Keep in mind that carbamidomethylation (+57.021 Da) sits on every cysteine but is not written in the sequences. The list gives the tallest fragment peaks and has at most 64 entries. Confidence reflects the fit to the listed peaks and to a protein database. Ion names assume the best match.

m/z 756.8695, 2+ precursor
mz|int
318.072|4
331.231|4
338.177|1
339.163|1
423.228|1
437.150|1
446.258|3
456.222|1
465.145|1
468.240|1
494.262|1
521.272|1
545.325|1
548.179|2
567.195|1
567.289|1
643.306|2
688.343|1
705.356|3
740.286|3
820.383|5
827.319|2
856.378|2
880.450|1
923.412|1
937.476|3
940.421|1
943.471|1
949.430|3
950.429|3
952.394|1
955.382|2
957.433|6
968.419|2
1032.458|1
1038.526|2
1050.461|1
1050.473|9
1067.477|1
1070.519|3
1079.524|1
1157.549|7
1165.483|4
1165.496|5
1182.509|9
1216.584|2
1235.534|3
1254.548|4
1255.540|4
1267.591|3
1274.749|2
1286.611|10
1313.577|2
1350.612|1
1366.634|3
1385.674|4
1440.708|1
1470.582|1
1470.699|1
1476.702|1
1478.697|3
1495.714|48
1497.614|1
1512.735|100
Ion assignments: y3 +ALK = 331.231; y4 +D = 446.258; y5 +V = 545.325; y7 +CE(na) = 856.378; y8 +T = 957.433; y9 +L = 1070.519; y10 +S = 1157.549; y11++ +Q = 643.306; b8 = 968.419; b9 +V = 1067.477; b10 +D = 1182.509; b12 +AL = 1366.634; y8-NH3 = 940.421; y11-H2O = 1267.591; b3-H2O = 338.177; b3-NH3 = 339.163; b9-NH3 = 1050.461; b10-NH3 = 1165.483; b11-H2O = 1235.534; prec = 1512.735
Peptide candidates:
- QVQSLTCEVDALK and a sodium ion in place of a proton (+21.982 Da), position not fixed by the fragments (good)
Protein match: Vimentin (VIM, P08670) | Location: 322-334 | Organism: Homo sapiens | Precursor neutral mass: 1511.724 Da

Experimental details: Material from Homo sapiens was analysed. Enzymatic digestion was performed using trypsin. Spectra were acquired on timsTOF Pro. Fragment m/z values are singly charged equivalents where a charge could be assigned, and as recorded otherwise.